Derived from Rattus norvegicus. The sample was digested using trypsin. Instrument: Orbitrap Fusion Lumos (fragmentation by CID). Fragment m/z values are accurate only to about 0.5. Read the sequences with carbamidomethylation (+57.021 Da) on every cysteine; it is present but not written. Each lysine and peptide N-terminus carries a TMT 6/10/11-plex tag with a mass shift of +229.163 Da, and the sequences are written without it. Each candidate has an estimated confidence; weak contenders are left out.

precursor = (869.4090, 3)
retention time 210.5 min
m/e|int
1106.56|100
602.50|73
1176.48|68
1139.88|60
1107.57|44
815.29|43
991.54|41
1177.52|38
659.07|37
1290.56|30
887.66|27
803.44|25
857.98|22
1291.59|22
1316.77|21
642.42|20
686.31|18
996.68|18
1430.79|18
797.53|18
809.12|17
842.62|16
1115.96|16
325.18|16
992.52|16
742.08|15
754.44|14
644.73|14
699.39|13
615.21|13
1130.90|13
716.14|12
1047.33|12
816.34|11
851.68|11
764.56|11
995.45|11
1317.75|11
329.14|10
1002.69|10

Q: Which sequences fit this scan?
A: AVEIGYEDPINPTYEATNAM(+15.99)Y - 99%

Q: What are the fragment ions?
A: {"329.14": "y2", "615.21": "y5", "686.31": "y6", "815.29": "y7", "1176.48": "y10", "1290.56": "y11", "642.42": "b4", "699.39": "b5", "991.54": "b7", "1106.56": "b8", "602.50": "b9 2+", "1316.77": "b10", "659.07": "b10 2+", "1430.79": "b11", "716.14": "b11 2+", "764.56": "b12 2+", "996.68": "b16 2+", "1047.33": "b17 2+", "1139.88": "b19 2+", "887.66": "b14-H2O 2+", "816.34": "y7 M+1", "992.52": "b7 M+1", "1107.57": "b8 M+1", "1177.52": "y10 M+1", "1291.59": "y11 M+1", "1317.75": "b10 M+1"}

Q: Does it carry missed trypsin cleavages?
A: No missed cleavages.

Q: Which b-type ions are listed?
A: b4, b5, b7, b8, b9, b10, b11, b12, b16, b17 and b19.